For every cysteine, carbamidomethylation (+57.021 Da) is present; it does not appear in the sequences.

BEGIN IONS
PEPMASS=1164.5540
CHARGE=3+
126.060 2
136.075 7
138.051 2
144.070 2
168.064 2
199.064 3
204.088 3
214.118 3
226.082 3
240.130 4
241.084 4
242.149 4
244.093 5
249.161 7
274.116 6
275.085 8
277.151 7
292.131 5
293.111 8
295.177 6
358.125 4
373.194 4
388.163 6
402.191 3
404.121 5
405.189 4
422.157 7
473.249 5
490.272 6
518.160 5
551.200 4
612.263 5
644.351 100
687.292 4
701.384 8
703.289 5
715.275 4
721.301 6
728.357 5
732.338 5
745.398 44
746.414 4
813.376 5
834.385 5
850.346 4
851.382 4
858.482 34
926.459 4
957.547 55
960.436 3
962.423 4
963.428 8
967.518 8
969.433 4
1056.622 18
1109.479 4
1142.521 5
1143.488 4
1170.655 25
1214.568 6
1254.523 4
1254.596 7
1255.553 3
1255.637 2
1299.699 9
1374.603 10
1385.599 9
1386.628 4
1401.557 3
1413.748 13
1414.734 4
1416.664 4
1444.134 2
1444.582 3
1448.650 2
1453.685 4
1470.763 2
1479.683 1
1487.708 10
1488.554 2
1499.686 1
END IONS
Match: IYEEEGLEKYMEYQLCNENVVLTPGPAFR
Estimated confidence: very high
Modifications: only the fixed ones
Elemental formula: C156H235N37O50S2
Theoretical neutral mass: 3490.6425 Da
Share of listed intensity explained: 65%
Backbone bonds with an ion: 14 of 28
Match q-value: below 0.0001
Precursor neutral mass: 3490.640 Da
Peak assignments: 490.272: y4, 644.351: y6, 745.398: y7, 858.482: y8, 957.547: y9, 1056.622: y10, 1170.655: y11, 1299.699: y12, 1413.748: y13, 277.151: b2, 721.301: b6, 834.385: b7, 963.428: b8, 1254.596: b10, 473.249: y4-NH3, 703.289: b6-H2O, 249.161: a2, 214.118: int. NV, 226.082: int. NE-H2O, 242.149: int. QL, 244.093: int. NE, 292.131: int. YQ, 293.111: int. YE, 388.163: int. LCN, 404.121: int. CNE, 422.157: int. YEE, 551.200: int. YEEE, 136.075: immonium Y

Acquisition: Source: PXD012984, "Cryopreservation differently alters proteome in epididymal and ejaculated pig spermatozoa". The sample is from Sus scrofa domesticus. Experimental condition: material: spermatozoa. Digestion enzyme: trypsin. Mass spectrometer: TripleTOF 5600.